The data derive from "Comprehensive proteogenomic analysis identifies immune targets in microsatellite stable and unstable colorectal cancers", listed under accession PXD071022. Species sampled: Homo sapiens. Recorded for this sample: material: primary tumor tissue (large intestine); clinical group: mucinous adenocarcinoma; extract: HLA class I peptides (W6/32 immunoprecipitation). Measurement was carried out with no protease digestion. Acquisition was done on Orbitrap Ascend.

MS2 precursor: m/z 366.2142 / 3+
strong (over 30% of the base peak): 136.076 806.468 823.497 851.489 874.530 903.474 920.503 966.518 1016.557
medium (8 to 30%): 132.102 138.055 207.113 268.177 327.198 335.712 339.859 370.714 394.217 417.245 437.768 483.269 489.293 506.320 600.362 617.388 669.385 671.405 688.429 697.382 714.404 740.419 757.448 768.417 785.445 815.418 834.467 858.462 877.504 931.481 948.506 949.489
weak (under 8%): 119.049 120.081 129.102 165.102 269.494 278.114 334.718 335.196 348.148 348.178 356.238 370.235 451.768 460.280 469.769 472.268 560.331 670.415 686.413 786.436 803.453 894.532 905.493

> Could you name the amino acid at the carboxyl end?
L/I = leucine or isoleucine.

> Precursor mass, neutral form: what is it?
The calculation (m/z − 1.00728) × 3 returns 1095.621 Da.

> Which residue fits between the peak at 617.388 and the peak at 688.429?
The gap is 71.041, which matches alanine (A), residue mass 71.037.

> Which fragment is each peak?
imm(F) = 120.081, y1 = 132.102, imm(Y) = 136.076, b2-17 = 268.177, b6-18^2+ = 335.712, b7-18^2+ = 417.245, b4-17 = 472.268, b8^2+ = 483.269, b4 = 489.293, b5-17 = 600.362, b5 = 617.388, b6-18 = 670.415, b6-17 = 671.405, b6 = 688.429, a7 = 823.497, b7-17 = 834.467, b7 = 851.489, b8-17 = 948.506

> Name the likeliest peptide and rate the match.
KRFGKAYNL (0.99)

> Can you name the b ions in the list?
b4, b5, b6, b7 and b8.

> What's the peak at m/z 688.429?
m/z 688.429 corresponds to b6, i.e. the first 6 residues (KRFGKA), charge 1+.